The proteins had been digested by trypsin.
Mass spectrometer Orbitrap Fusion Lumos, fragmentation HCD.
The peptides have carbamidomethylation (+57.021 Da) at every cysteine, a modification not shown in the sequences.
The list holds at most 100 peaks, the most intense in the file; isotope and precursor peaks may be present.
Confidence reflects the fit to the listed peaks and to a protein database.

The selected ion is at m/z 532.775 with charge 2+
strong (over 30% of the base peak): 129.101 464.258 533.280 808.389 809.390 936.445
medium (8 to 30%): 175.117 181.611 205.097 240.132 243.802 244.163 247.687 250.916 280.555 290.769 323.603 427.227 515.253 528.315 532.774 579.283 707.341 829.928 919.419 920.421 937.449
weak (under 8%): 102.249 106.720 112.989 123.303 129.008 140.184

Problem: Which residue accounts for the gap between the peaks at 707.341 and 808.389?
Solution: gap=101.048; residue=threonine (T); residue mass=101.048

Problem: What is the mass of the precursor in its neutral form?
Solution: From (m/z − 1.00728) × 2 we get 1063.535 Da.

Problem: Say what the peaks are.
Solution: 175.117 -> y1 +R; 464.258 -> y4 +FAA; 579.283 -> y5 +D; 707.341 -> y6 +Q; 808.389 -> y7 +T; 936.445 -> y8 +Q; 919.419 -> y8-NH3; 240.132 -> b2-NH3; 532.774 -> precursor²⁺; 809.390 -> y7 M+1; 920.421 -> y8-NH3 M+1; 937.449 -> y8 M+1

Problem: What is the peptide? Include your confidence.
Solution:
- KQTQDFAAR: 0.99